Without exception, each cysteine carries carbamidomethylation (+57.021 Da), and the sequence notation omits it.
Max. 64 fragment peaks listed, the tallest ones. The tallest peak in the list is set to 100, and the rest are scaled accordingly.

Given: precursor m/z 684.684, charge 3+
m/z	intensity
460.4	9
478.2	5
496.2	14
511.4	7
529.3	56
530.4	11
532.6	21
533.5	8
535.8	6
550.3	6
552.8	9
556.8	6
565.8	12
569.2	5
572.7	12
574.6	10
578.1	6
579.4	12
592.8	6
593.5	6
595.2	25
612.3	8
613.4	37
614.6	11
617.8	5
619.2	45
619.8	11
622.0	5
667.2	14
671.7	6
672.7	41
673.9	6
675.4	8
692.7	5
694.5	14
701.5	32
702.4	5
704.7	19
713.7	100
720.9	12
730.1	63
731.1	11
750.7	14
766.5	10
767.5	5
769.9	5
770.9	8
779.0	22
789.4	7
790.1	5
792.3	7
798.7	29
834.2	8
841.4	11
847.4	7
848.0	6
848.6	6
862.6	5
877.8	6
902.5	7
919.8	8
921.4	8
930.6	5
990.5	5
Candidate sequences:
* LSSAHGPLRPTAPAS(+79.97)PSLGR (98%)
Modifications: phosphorylation on S15; Chemical formula: C85H143N28O29P; Intensity explained: 44%; Cleavages seen: 5 of 19; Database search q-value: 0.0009; Neutral mass: 2051.030 Da; Stretches of unproven order: L1-H5, P7-R9, P10-A12, P13-S15, P16-R20
Annotated peaks: {"529.3": "y(5)", "750.7": "y(14)++", "779.0": "y(15)++", "496.2": "b(5)", "460.4": "b(9)++", "595.2": "b(12)++", "766.5": "y(8)-H3PO4", "730.1": "y(15)-H3PO4++", "798.7": "y(16)-H3PO4++", "834.2": "y(17)-H3PO4++", "478.2": "b(5)-H2O", "713.7": "b(15)-H3PO4++", "701.5": "y(14)-H3PO4++ or y(13)++", "530.4": "y(5) 13C"}

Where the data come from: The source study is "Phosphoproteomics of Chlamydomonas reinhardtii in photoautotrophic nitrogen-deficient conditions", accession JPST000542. Sample details: organism: Chlamydomonas reinhardtii; material: cells; genotype: tar1-1 mutant; medium: photoautotrophic, nitrogen-deficient, air with 5% CO2. Digestion was done with trypsin. Measurements were performed with LTQ Orbitrap as the instrument. Fragment m/z values are accurate only to about 0.5.